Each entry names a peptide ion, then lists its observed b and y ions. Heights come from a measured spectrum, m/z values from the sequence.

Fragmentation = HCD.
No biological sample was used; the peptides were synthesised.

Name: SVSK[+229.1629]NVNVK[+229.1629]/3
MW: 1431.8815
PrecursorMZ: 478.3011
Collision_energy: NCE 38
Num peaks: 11
187.108 23 b(2)+
376.276 81 y(1)+
422.758 4 b(6)++
475.344 40 y(2)+
580.382 6 y(6)++
589.387 100 y(3)+
623.898 24 y(7)++
631.398 15 b(4)+
688.456 8 y(4)+
745.441 15 b(5)+
802.498 8 y(5)+

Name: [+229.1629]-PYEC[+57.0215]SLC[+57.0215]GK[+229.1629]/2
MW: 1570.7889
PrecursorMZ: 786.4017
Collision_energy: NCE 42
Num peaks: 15
327.223 8 b(1)+
376.276 51 y(1)+
433.297 91 y(2)+
490.286 65 b(2)+
593.328 100 y(3)+
619.329 81 b(3)+
706.412 31 y(4)+
779.360 44 b(4)+
793.444 37 y(5)+
866.392 46 b(5)+
953.475 29 y(6)+
979.476 22 b(6)+
1082.517 14 y(7)+
1139.506 9 b(7)+
1245.581 8 y(8)+

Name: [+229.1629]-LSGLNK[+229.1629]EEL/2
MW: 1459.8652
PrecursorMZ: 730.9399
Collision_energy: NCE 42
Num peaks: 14
132.102 8 y(1)+
343.254 100 b(1)+
430.286 52 b(2)+
487.308 60 b(3)+
536.350 17 b(6)++
600.392 51 b(4)+
600.871 31 b(7)++
665.393 29 b(8)++
714.435 48 b(5)+
747.445 25 y(4)+
861.488 33 y(5)+
974.572 7 y(6)+
1031.593 21 y(7)+
1118.625 47 y(8)+

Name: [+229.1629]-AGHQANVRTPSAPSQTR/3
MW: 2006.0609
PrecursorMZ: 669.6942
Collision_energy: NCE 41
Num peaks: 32
175.119 100 y(1)+
248.147 18 b(3)++
276.167 10 y(2)+
294.659 3 y(5)++
301.207 24 b(1)+
312.177 79 b(4)++
330.177 2 y(6)++
347.695 36 b(5)++
358.229 46 b(2)+
373.693 6 y(7)++
404.225 6 y(3)+
404.717 40 b(6)++
454.251 12 b(7)++
491.257 9 y(4)+
495.288 84 b(3)+
532.302 10 b(8)++
582.825 3 b(9)++
588.310 36 y(5)+
623.346 29 b(4)+
657.350 3 y(12)++
659.347 17 y(6)+
674.868 22 b(11)++
692.868 3 y(13)++
694.383 13 b(5)+
710.386 14 b(12)++
746.379 24 y(7)+
802.429 4 b(14)++
808.426 23 b(6)+
825.427 11 y(15)++
843.432 66 y(8)+
907.495 12 b(7)+
944.480 20 y(9)+

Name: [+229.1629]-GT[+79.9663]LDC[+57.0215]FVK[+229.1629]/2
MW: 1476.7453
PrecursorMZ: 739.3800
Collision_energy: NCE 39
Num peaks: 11
287.192 32 b(1)+
376.276 100 y(1)+
468.206 9 b(2)+
475.344 30 y(2)+
622.413 17 y(3)+
696.317 7 b(4)+
782.443 45 y(4)+
856.347 2 b(5)+
897.470 15 y(5)+
1010.554 16 y(6)+
1102.484 1 b(7)+

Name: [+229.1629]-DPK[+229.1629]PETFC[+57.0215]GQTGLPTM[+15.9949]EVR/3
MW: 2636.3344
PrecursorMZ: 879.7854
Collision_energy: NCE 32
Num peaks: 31
175.119 28 y(1)+
274.187 40 y(2)+
345.197 100 b(1)+
374.687 1 y(6)++
400.258 17 b(3)++
403.230 5 y(3)+
442.250 3 b(2)+
448.784 3 b(4)++
510.263 5 y(9)++
513.305 28 b(5)++
563.829 14 b(6)++
637.363 15 b(7)++
717.379 12 b(8)++
745.889 12 b(9)++
748.366 8 y(6)+
799.508 9 b(3)+
809.919 19 b(10)++
860.442 8 b(11)++
861.450 4 y(7)+
888.953 26 b(12)++
918.471 4 y(8)+
945.495 9 b(13)++
1019.519 3 y(9)+
1025.603 3 b(5)+
1126.651 2 b(6)+
1147.080 2 y(18)++
1147.578 4 y(10)+
1204.599 3 y(11)+
1273.719 2 b(7)+
1433.750 2 b(8)+
1490.771 2 b(9)+

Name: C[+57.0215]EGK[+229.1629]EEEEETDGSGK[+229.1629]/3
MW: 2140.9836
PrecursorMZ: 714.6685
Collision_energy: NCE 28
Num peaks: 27
290.081 18 b(2)+
347.102 6 b(3)+
352.684 6 b(4)++
376.276 14 y(1)+
417.205 7 b(5)++
433.297 79 y(2)+
461.738 6 y(7)++
481.726 16 b(6)++
520.329 48 y(3)+
546.247 25 b(7)++
577.351 100 y(4)+
610.769 43 b(8)++
675.290 67 b(9)++
692.378 84 y(5)+
704.360 14 b(4)+
725.814 38 b(10)++
783.327 41 b(11)++
793.425 73 y(6)+
811.838 15 b(12)++
833.402 9 b(5)+
855.354 9 b(13)++
922.468 28 y(7)+
926.962 18 y(13)++
962.445 7 b(6)+
1051.510 12 y(8)+
1180.553 9 y(9)+
1349.573 8 b(9)+

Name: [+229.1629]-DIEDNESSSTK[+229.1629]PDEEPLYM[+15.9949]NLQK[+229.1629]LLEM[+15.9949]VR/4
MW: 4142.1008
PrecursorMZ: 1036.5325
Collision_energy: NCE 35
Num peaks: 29
175.119 23 y(1)+
274.187 4 y(2)+
345.197 31 b(1)+
421.223 8 y(3)+
458.281 12 b(2)+
550.265 4 y(4)+
587.324 15 b(3)+
631.379 4 y(8)++
663.349 4 y(5)+
702.351 46 b(4)+
776.433 8 y(6)+
816.394 12 b(5)+
832.923 100 b(11)++
938.962 62 b(13)++
945.436 15 b(6)+
1003.484 23 b(14)++
1068.005 62 b(15)++
1116.531 8 b(16)++
1119.500 8 b(8)+
1123.232 4 b(23)+++
1134.103 4 y(16)++
1147.926 4 y(25)+++
1173.073 23 b(17)++
1198.621 4 b(25)+++
1206.532 4 b(9)+
1240.142 15 y(18)++
1241.636 12 b(26)+++
1254.605 12 b(18)++
1323.670 4 b(28)+++